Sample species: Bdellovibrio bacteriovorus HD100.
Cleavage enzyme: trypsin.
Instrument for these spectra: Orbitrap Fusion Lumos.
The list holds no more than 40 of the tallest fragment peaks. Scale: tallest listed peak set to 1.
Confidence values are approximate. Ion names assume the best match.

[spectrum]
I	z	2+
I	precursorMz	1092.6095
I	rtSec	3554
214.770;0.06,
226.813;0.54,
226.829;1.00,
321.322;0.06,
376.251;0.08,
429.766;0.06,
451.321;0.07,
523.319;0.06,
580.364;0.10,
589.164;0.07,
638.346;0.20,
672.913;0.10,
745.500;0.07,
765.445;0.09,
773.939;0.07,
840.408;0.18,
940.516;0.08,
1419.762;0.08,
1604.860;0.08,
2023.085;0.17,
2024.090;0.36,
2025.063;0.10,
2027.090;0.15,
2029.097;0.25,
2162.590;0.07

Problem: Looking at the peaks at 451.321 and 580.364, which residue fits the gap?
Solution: The gap is 129.043, which matches glutamate (E), residue mass 129.043.

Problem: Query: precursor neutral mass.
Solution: 2183.204 Da, the result of (m/z minus 1.00728) times 2.

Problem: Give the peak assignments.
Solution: y1 +K(tmtpro) = 451.321 | y2 +E = 580.364 | y4 +GQ = 765.445 | y6 2+ +K(tmtpro)F = 672.913 | y8 2+ +SD = 773.939 | b1 +(tmtpro)-A = 376.251 | b2 +F = 523.319 | b3 +D = 638.346 | b5 +SD = 840.408 | b9 = 1604.860

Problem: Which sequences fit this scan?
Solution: (tmtpro)-AFDSDK(tmtpro)FGQEK(tmtpro) - firm

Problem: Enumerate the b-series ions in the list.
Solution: b1, b2, b3, b5 and b9.

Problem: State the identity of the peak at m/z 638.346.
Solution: It is b3 at m/z 638.346: the first 3 residues (AFD), charge 1+.